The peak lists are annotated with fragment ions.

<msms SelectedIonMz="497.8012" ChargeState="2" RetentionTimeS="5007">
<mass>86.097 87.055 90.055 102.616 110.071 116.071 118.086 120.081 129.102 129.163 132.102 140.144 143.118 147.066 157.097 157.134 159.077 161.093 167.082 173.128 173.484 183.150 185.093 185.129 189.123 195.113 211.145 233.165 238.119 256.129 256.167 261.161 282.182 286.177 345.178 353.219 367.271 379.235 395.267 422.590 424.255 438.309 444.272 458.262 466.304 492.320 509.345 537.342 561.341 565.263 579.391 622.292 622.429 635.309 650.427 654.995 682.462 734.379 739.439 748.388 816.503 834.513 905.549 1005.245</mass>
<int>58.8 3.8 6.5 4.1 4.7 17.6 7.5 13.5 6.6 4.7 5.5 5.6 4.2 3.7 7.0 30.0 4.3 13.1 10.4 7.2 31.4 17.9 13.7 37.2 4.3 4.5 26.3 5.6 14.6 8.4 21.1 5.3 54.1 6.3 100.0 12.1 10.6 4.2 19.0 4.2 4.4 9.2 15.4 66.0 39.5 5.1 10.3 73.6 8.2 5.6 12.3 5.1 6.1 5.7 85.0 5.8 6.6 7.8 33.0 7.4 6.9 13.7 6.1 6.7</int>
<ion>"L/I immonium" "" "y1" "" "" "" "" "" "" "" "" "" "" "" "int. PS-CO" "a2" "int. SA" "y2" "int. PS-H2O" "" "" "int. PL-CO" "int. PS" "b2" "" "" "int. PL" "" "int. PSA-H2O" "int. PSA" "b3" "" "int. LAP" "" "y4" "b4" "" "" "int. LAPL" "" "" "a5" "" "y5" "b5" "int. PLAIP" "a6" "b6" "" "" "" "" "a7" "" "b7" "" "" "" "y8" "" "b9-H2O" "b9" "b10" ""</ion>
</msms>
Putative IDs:
#1 ALAPLAIPSAA - 0.99
PTMs: none | Elemental formula: C46H79N11O13 | Bond coverage: 8 of 10 | Precursor neutral mass: 993.588 Da | Order taken from the database: A1-L2, P8-S9

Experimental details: Sample organism: Homo sapiens. Sample details: run type: fraction series; strain: SK-N-MC expressing HLA-A*02:01; material: cells; health: Ewing sarcoma; treatment: untreated; extract: HLA class I peptides (bb7.2 immunoprecipitation); fraction: 2. The peptides went into the measurement without being digested by a protease. The instrument was Orbitrap Fusion.